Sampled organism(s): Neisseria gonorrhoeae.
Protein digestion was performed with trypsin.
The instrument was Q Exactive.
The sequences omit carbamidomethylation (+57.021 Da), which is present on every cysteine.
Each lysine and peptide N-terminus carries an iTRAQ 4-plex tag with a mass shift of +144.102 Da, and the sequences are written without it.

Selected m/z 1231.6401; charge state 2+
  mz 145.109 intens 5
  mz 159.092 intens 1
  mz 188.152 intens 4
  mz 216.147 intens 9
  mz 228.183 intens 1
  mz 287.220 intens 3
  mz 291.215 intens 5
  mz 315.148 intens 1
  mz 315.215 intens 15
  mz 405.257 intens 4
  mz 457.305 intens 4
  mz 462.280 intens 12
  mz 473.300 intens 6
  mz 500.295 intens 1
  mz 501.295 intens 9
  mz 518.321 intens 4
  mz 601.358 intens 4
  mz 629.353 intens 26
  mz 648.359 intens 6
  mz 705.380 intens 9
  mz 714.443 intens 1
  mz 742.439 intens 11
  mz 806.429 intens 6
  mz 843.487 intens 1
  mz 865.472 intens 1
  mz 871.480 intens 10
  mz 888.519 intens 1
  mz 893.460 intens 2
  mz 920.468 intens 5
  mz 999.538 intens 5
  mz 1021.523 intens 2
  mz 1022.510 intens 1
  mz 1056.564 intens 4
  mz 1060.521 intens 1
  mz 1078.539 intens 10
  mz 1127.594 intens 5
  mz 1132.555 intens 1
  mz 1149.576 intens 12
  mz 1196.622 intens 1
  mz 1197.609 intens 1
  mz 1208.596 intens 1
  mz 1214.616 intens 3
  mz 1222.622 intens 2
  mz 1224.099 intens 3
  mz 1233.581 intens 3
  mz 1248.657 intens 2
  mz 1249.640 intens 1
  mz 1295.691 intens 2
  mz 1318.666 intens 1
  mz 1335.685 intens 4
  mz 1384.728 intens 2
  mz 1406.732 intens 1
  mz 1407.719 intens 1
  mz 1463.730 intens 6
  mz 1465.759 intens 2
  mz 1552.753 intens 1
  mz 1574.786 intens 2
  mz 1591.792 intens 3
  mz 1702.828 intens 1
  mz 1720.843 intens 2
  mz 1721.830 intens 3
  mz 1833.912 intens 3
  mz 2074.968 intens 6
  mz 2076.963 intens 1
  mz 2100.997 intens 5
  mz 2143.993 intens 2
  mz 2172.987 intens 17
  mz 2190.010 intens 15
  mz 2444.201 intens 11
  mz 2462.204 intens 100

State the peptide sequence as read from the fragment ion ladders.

A precursor at m/z 1231.6401 with charge 2+ means a neutral mass of 2461.266 Da.

In the y series, reading runs from the C-terminus and begins at water plus a proton (19.018):
y1 291.215: +272.197 = K(+144.10)
y2 405.257: +114.042 = N
y3 462.280: +57.023 = G
y4 648.359: +186.079 = W
y5 705.380: +57.021 = G
y6 806.429: +101.049 = T
y7 920.468: +114.039 = N
y8 1021.523: +101.055 = T
y9 1078.539: +57.016 = G
y10 1149.576: +71.037 = A
y11 1248.657: +99.081 = V
y12 1335.685: +87.028 = S
y? 1463.730: +128.045 = a mass that would fit Q, or A + G
y? 1591.792: +128.062 = Q
y? 1720.843: +129.051 = E
y? 1833.912: +113.069 = L/I
From the end of the y ladder to the whole peptide (MH+): 628.36 = a stretch that the mass alone does not identify

b series | from N-terminus | start H+ (1.007):
b1 216.147: +215.140 = A with the terminal +144.10
b2 315.215: +99.068 = V
b3 501.295: +186.080 = W
b4 629.353: +128.058 = Q
b5 742.439: +113.086 = L/I
b6 871.480: +129.041 = E
b7 999.538: +128.058 = Q
b8 1056.564: +57.026 = G
b9 1127.594: +71.030 = A
b? 1384.728: +257.134 = a mass that would fit A + W, or R + T

The peptide that matches is AVWQLEQGASVAGTNTGWGNK, with a calculated mass of 2461.259 Da. The masses do not tell L from I, so that choice is not read from the ladders.

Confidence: very strong, 99%
Annotated peaks: b4 = 629.353, b2 = 315.215, y10 = 1149.576, y3 = 462.280, b5 = 742.439, y9 = 1078.539, b6 = 871.480, b1 = 216.147, b3 = 501.295, y5 = 705.380, y14 = 1463.730, a3 = 473.300, y4 = 648.359, y6 = 806.429, b7 = 999.538, y1 = 291.215, y7 = 920.468, cleaved tag = 145.109, b9 = 1127.594, b8 = 1056.564, a1 = 188.152, y2 = 405.257, y12 = 1335.685, a4 = 601.358, a2 = 287.220, y17 = 1833.912, y15 = 1591.792, b11-H2O = 1295.691, y8 = 1021.523, precursor-H2O^2 = 1222.622, y16 = 1720.843, y11 = 1248.657, b12 = 1384.728, b10-NH3 = 1197.609, b10-H2O = 1196.622, y9-H2O = 1060.521, y16-H2O = 1702.828, imm W = 159.092, y10-NH3 = 1132.555, a5 = 714.443, a6 = 843.487